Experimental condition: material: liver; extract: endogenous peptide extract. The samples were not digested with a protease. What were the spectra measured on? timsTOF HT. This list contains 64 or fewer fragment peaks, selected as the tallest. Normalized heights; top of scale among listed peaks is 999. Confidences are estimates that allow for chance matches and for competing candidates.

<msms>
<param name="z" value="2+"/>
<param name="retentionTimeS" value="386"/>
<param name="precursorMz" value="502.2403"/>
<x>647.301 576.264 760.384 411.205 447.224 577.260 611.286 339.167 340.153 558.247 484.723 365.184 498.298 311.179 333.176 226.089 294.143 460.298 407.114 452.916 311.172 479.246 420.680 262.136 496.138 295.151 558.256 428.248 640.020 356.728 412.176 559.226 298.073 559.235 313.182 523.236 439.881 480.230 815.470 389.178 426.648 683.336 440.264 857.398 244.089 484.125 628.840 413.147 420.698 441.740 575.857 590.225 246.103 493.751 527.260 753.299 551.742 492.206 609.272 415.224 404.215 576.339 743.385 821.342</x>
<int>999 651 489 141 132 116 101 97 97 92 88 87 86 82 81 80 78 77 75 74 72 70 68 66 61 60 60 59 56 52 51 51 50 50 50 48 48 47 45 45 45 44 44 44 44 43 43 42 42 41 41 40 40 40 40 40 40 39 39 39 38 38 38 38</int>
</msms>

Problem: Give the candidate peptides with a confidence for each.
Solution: ENLAENADK
Reliability: very high
Alternatives: none found

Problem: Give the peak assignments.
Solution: 262.136 = y2, 333.176 = y3, 447.224 = y4, 576.264 = y5, 647.301 = y6, 760.384 = y7, 244.089 = b2, 558.256 = y5-H2O, 559.235 = y5-NH3, 857.398 = y8-NH3, 339.167 = b3-H2O, 340.153 = b3-NH3

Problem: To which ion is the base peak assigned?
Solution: Ion: y6. m/z: 647.301. Corresponds to the last 6 residues (AENADK), charge 1+.

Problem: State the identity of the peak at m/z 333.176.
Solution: m/z 333.176: y3, the last 3 residues (ADK), charge 1+.

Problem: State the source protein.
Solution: Ornithine aminotransferase, mitochondrial (Oat, P29758), residues 343 to 351.